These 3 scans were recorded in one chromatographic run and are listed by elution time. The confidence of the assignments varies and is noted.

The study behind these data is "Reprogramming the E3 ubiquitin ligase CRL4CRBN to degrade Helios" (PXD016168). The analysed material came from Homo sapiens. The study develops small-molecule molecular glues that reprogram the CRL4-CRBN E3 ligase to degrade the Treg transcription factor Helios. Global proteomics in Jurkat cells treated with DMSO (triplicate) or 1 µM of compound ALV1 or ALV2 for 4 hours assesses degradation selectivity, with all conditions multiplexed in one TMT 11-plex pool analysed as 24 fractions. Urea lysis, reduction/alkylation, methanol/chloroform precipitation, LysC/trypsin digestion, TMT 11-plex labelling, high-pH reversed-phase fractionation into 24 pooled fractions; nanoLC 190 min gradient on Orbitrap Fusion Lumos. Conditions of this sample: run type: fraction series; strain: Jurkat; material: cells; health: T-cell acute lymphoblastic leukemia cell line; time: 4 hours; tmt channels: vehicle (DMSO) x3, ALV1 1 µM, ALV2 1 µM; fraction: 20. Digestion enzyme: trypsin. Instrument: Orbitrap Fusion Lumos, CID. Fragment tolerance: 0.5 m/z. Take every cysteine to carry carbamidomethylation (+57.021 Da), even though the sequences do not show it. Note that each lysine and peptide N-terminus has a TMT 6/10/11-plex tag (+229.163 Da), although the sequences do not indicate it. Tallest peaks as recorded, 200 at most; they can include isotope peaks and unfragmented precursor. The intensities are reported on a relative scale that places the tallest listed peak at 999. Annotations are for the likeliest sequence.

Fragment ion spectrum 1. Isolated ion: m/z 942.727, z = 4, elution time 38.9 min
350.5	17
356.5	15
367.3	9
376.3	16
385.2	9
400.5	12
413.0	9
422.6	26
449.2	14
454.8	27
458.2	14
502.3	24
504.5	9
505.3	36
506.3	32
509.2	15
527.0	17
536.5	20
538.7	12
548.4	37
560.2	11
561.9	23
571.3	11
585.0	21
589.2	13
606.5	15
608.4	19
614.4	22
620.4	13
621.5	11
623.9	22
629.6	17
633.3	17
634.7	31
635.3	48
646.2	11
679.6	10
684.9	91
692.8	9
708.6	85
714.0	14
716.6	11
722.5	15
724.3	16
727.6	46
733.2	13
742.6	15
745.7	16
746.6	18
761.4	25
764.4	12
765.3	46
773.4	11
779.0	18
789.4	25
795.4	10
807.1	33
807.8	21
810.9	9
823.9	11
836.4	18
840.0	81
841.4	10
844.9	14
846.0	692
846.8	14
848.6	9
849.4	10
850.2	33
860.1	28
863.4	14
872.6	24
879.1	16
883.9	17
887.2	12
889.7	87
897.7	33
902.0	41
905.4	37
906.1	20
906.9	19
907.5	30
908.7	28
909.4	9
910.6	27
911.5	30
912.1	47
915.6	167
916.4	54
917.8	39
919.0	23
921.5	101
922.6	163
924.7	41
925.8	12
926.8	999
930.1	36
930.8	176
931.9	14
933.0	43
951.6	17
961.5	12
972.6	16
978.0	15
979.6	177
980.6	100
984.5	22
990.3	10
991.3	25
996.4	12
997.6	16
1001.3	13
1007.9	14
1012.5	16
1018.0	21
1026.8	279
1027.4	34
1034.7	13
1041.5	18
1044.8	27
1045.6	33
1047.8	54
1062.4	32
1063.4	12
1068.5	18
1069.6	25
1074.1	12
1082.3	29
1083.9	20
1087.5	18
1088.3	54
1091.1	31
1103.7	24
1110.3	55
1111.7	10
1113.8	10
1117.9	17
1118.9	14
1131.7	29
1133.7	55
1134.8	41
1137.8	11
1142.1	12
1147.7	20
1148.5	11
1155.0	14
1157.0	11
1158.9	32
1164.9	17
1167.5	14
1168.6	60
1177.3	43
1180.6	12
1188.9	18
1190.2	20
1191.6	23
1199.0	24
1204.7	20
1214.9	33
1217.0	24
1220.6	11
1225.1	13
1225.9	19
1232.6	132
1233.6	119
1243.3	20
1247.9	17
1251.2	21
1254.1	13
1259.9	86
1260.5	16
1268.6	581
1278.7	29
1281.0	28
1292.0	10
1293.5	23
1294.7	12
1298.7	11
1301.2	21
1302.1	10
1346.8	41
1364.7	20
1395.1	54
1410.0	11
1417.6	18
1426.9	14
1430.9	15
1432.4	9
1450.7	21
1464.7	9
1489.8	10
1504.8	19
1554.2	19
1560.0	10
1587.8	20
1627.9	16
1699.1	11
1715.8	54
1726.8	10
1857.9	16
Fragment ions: 505.3 [y2 +EK] | 1026.8 [y15^2] | 1091.1 [y17^2 +GA] | 1268.6 [y21^2] | 846.0 [y21^3] | 1346.8 [y23^2 +GV] | 930.8 [y24^3 +P] | 635.3 [b3 +M(ox)EE] | 979.6 [b7] | 1133.7 [b9 +PG] | 1232.6 [b10 +V] | 1715.8 [b16] | 1259.9 [y21-H2O^2] | 926.8 [b18-H2O^2] | 980.6 [b7 13C] | 1134.8 [b9 13C] | 1233.6 [b10 13C]
Proposed peptides:
1. M(ox)EEESGAPGVPSGNGAPGPKGEGERPAQN(deam)EK, very low
2. M(ox)EEESGAPGVPSGN(deam)GAPGPKGEGERPAQNEK, very low
3. M(ox)EEESGAPGVPSGNGAPGPKGEGERPAQ(deam)NEK, very low
4. M(ox)EEESGAPGVPSGNGAPGPKGEGER(cit)PAQNEK, very low
Localization is not certain.

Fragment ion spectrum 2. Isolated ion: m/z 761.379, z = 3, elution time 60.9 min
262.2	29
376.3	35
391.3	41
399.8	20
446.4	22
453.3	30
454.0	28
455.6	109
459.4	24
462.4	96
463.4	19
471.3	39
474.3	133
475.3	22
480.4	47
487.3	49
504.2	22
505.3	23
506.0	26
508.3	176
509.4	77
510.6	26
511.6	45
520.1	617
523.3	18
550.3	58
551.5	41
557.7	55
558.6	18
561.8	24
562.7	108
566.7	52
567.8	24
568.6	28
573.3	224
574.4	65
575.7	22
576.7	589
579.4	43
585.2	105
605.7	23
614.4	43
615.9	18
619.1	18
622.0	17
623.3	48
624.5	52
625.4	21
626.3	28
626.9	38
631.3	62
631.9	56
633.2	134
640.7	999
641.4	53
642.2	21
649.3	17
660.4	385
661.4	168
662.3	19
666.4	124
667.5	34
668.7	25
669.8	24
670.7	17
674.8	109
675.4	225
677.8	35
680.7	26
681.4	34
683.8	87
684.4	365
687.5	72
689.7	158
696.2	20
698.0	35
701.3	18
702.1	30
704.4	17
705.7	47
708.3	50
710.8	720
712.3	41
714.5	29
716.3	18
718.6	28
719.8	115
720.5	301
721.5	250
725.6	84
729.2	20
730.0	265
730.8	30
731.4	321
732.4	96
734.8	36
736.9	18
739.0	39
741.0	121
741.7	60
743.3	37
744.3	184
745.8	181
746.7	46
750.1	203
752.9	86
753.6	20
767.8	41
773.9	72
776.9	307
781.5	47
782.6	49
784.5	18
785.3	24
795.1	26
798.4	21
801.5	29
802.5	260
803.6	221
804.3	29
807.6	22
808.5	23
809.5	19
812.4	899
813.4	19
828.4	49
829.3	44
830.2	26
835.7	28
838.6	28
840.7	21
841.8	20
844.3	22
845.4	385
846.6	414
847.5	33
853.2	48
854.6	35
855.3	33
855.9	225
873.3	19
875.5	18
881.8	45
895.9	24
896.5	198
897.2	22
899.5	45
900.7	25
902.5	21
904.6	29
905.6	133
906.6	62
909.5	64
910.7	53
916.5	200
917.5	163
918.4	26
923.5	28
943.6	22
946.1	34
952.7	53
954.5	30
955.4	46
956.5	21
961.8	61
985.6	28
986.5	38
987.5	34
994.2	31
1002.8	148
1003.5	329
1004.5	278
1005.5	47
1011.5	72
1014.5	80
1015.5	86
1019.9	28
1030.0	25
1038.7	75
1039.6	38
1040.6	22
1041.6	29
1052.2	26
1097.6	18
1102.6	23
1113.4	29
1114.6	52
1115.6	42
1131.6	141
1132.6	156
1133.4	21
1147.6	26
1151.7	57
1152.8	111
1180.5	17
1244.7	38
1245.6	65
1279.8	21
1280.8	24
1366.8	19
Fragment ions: 262.2 [y2 +SR] | 474.3 [y4 +DD(-h2o)] | 573.3 [y5 +V] | 660.4 [y6 +S] | 731.4 [y7 +A] | 845.4 [y8 +N] | 916.5 [y9 +A] | 1003.5 [y10 +S] | 1131.6 [y11 +Q] | 1244.7 [y12 +L] | 480.4 [b2 +IH] | 579.4 [b3 +V] | 666.4 [b4 +S] | 781.5 [b5 +D] | 909.5 [b6 +Q] | 455.6 [b6^2] | 1038.7 [b7 +E] | 520.1 [b7^2] | 1151.7 [b8 +L] | 576.7 [b8^2] | 1279.8 [b9 +Q] | 640.7 [b9^2] | 1366.8 [b10 +S] | 683.8 [b10^2] | 719.8 [b11^2 +A] | 812.4 [b13^2 +NA] | 462.4 [b2-H2O] | 846.6 [b14-H2O^2] | 463.4 [b2-H2O 13C] | 475.3 [y4 13C] | 574.4 [y5 13C] | 661.4 [y6 13C] | 667.5 [b4 13C] | 732.4 [y7 13C] | 1039.6 [b7 13C]
Proposed peptides:
1. IHVSDQELQSANASVDD(-h2o)SR, very low
2. IHVSDQELQSANASVD(-h2o)DSR, very low
3. IHVSDQELQSANASVDDS(-h2o)R, very low
4. IHVSDQELQSANAS(-h2o)VDDSR, very low
Localization is not certain.

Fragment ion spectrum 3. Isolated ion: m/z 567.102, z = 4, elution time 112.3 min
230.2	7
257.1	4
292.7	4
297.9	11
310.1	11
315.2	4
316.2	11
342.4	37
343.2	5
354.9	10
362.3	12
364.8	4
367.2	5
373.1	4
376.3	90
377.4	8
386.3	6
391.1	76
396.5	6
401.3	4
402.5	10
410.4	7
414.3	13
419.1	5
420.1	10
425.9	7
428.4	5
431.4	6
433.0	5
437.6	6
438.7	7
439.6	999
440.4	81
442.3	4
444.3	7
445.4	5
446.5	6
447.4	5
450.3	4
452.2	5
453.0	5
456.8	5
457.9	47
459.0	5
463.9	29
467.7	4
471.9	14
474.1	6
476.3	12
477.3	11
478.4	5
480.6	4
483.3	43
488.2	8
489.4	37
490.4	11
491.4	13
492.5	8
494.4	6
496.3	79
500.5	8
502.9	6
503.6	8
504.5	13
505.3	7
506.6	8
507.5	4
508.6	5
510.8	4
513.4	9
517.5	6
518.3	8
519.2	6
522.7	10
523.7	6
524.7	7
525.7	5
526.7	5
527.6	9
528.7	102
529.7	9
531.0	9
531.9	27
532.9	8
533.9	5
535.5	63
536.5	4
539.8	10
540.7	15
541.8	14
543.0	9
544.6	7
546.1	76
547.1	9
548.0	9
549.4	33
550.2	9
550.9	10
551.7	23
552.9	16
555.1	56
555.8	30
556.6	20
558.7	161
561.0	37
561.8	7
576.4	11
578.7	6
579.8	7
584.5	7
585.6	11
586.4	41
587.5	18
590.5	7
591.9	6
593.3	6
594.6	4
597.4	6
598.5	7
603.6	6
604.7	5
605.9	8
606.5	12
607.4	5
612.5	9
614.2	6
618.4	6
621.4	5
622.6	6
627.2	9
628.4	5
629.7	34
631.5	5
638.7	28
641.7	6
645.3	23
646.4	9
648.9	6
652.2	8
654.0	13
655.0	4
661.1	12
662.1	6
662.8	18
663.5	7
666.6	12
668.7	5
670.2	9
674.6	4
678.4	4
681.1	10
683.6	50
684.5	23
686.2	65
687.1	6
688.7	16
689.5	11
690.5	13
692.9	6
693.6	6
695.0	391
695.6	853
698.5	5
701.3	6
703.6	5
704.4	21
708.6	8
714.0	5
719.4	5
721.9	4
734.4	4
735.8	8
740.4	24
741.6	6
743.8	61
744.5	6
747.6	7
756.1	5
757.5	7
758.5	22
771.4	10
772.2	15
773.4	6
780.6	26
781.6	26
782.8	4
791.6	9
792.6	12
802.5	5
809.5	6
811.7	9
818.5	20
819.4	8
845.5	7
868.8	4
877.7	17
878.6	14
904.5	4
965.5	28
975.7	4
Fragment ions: 376.3 [y1 +K] | 489.4 [y2 +I] | 586.4 [y3 +P] | 683.6 [y4 +P] | 342.4 [y4^2] | 439.6 [y6^2 +PP] | 695.0 [b10^2] | 743.8 [b11^2 +P] | 377.4 [y1 13C] | 490.4 [y2 13C] | 587.5 [y3 13C] | 684.5 [y4 13C]
Proposed peptides:
1. TKN(deam)GIAGSSLPPPPIK, high